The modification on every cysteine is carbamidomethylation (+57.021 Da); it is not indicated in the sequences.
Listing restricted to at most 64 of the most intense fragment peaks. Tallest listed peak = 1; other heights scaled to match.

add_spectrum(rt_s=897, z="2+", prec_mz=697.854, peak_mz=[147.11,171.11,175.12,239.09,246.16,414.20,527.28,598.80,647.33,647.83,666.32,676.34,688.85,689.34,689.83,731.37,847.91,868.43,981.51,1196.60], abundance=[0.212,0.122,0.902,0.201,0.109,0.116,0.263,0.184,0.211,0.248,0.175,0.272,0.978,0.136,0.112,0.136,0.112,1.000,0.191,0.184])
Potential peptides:
1. TPSQLHEEQVAR | 0.99
Mods: none
Elemental formula: C58H95N19O21
Calculated mass: 1393.6950 Da
Intensity explained: 82%
Bonds covered: 7 of 11
Neutral mass: 1393.693 Da
Order taken from the database: S3-Q4, E7-V10
Assigned peaks:
mz,ion
175.12,y1
246.16,y2
731.37,y6
868.43,y7
981.51,y8
1196.60,y10
598.80,y10²⁺
647.33,y11²⁺
414.20,b4
527.28,b5
171.11,a2
688.85,precursor-H2O²⁺
689.34,precursor-NH3²⁺
647.83,y11²⁺ isotope

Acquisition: Ancient dental calculus from individuals of the western Eurasian steppe, from the Eneolithic to the Late Bronze Age, was analysed by shotgun palaeoproteomics. The aim was to detect dietary milk proteins and their animal source, and to test whether dairying began at the start of the Early Bronze Age. Each run is one individual's calculus extract. Sample details: organism: Homo sapiens; material: dental calculus (ancient). Cleavage enzyme: trypsin. Instrument of acquisition: Q Exactive HF.